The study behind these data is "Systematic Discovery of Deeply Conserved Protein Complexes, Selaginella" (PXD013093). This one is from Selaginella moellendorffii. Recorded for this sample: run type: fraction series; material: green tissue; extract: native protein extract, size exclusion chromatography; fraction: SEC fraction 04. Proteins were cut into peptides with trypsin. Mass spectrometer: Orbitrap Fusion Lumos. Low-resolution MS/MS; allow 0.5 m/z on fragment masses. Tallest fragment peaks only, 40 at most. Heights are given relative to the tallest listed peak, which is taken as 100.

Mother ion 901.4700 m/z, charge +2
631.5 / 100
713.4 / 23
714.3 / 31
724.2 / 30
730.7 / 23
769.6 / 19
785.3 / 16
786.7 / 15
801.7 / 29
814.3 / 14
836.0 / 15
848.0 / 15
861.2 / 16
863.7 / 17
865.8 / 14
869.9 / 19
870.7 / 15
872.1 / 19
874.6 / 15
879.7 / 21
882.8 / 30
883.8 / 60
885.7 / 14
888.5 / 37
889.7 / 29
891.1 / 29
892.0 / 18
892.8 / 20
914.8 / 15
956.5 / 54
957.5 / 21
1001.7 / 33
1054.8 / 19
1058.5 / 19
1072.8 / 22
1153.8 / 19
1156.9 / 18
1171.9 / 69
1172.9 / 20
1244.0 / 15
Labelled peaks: y5 631.5; y6 730.7; y7 801.7; y8 914.8; y11 1156.9; y12 1244.0; y14++ 769.6; b8 888.5; b9 1001.7; b10 1072.8; b11 1171.9; b11-H2O 1153.8; precursor-H2O++ 892.8; b11 isotope 1172.9
Match: TYYMSGGQIAVPIVFR
Confidence in the match: 0.90
Not ruled out: n/a
Chemical formula: C84H128N20O22S
Monoisotopic mass: 1800.9233 Da
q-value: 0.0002
Protein: Pyruvate dehydrogenase E1 component subunit beta (SELMODRAFT_424423, D8SPU6)
Taxon: Selaginella moellendorffii
Measured neutral mass: 1800.925 Da
Order not shown by the fragments: T1-Y2, Y3-M4, G6-Q8, P12-R16